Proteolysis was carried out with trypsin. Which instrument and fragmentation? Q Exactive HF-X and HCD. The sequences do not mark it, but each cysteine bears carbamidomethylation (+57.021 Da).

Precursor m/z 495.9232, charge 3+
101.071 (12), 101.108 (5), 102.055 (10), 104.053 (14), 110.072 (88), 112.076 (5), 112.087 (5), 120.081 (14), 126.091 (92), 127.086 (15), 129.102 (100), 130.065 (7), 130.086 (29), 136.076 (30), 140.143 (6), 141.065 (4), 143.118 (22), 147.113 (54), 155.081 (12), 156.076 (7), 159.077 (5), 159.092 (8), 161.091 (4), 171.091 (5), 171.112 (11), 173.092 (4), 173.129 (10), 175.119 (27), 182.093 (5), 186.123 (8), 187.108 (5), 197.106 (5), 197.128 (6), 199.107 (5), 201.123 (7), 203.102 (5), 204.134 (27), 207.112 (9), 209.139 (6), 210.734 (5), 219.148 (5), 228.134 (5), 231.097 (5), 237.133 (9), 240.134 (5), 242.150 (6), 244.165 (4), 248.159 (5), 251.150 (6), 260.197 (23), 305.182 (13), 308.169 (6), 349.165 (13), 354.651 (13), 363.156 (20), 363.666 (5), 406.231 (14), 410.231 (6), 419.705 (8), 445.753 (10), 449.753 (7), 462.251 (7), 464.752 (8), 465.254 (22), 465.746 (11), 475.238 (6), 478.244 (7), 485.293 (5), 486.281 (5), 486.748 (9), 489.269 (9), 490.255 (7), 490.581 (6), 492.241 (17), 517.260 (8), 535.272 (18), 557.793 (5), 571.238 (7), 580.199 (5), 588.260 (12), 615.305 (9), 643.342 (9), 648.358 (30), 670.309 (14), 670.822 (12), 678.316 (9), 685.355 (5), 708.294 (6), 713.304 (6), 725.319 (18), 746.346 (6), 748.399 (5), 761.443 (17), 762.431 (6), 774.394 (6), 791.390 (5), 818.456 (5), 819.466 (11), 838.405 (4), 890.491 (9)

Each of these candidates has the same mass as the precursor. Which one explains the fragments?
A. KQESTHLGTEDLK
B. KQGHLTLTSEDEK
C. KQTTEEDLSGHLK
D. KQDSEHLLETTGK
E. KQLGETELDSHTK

D, which is KQDSEHLLETTGK. Compare the matched b and y ions: 3 for A, 4 for B, 3 for C, 14 for D and 3 for E.

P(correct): 99%
Identified fragments: 129.102 is y(1)-H2O; 110.072 is immonium H; 147.113 is y(1); 648.358 is y(6); 130.086 is y(1)-NH3; 204.134 is y(2); 725.319 is b(6); 535.272 is y(5); 761.443 is y(7); 120.081 is b(2)-H2O 2+; 406.231 is y(4); 305.182 is y(3); 354.651 is b(6)-NH3 2+; 670.822 is y(12)-NH3 2+; 588.260 is b(5); 101.071 is immonium Q; 102.055 is immonium E; 615.305 is y(11) 2+; 186.123 is y(2)-H2O; 419.705 is b(7) 2+; 517.260 is y(5)-H2O; 490.255 is p-NH3 3+; 449.753 is y(8) 2+; 571.238 is b(5)-NH3; 708.294 is b(6)-NH3; 240.134 is b(2)-NH3; 101.108 is a(1); 187.108 is y(2)-NH3; 557.793 is y(10) 2+; 838.405 is b(7)